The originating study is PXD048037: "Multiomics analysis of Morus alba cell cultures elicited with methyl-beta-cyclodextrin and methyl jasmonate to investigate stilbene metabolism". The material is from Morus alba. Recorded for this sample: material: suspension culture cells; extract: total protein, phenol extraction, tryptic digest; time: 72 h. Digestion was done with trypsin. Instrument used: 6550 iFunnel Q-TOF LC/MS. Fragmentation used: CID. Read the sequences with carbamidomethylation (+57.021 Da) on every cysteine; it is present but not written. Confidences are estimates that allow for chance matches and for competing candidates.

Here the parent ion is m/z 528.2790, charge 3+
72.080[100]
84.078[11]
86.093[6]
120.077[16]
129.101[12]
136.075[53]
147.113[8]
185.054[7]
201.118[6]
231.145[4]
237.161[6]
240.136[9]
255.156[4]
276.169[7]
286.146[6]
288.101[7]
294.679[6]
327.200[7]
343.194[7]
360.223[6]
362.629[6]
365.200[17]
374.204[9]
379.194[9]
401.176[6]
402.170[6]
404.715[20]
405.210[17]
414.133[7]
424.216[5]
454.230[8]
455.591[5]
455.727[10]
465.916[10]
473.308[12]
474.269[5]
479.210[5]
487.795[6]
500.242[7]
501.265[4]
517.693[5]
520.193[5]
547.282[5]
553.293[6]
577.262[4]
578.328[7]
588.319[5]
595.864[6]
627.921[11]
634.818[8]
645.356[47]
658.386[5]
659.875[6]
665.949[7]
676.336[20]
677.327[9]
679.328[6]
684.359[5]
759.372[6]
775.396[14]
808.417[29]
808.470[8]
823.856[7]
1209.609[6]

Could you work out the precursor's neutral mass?
1581.815 Da, where the mass equals 3 times (m/z − 1.00728).

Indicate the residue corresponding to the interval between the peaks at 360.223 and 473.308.
The residue matching the gap of 113.085 is leucine or isoleucine (L/I), residue mass 113.084.

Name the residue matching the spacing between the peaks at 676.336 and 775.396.
The gap comes to 99.060. The residue that fits is valine (V), residue mass 99.068.

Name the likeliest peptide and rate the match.
FKVGDEVYGDINVK [high, 99%]

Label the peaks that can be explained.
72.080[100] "immonium V"
84.078[11] "unassigned"
86.093[6] "unassigned"
120.077[16] "unassigned"
129.101[12] "y1-H2O"
136.075[53] "immonium Y"
147.113[8] "y1"
185.054[7] "unassigned"
201.118[6] "unassigned"
231.145[4] "unassigned"
237.161[6] "y4^2"
240.136[9] "unassigned"
255.156[4] "unassigned"
276.169[7] "b2"
286.146[6] "unassigned"
288.101[7] "unassigned"
294.679[6] "unassigned"
327.200[7] "internal-INV"
343.194[7] "y3-NH3"
360.223[6] "y3"
362.629[6] "unassigned"
365.200[17] "unassigned"
374.204[9] "unassigned"
379.194[9] "b7-H2O^2"
401.176[6] "unassigned"
402.170[6] "unassigned"
404.715[20] "y7^2"
405.210[17] "unassigned"
414.133[7] "unassigned"
424.216[5] "unassigned"
454.230[8] "unassigned"
455.591[5] "unassigned"
455.727[10] "unassigned"
465.916[10] "unassigned"
473.308[12] "y4"
474.269[5] "unassigned"
479.210[5] "unassigned"
487.795[6] "unassigned"
500.242[7] "unassigned"
501.265[4] "unassigned"
517.693[5] "unassigned"
520.193[5] "unassigned"
547.282[5] "b5"
553.293[6] "unassigned"
577.262[4] "unassigned"
578.328[7] "unassigned"
588.319[5] "unassigned"
595.864[6] "unassigned"
627.921[11] "unassigned"
634.818[8] "unassigned"
645.356[47] "y6"
658.386[5] "unassigned"
659.875[6] "unassigned"
665.949[7] "unassigned"
676.336[20] "b6"
677.327[9] "unassigned"
679.328[6] "unassigned"
684.359[5] "unassigned"
759.372[6] "unassigned"
775.396[14] "b7"
808.417[29] "y7"
808.470[8] "unassigned"
823.856[7] "unassigned"
1209.609[6] "unassigned"

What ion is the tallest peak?
The annotation at m/z 72.080 is immonium V, which stands for the immonium ion of valine.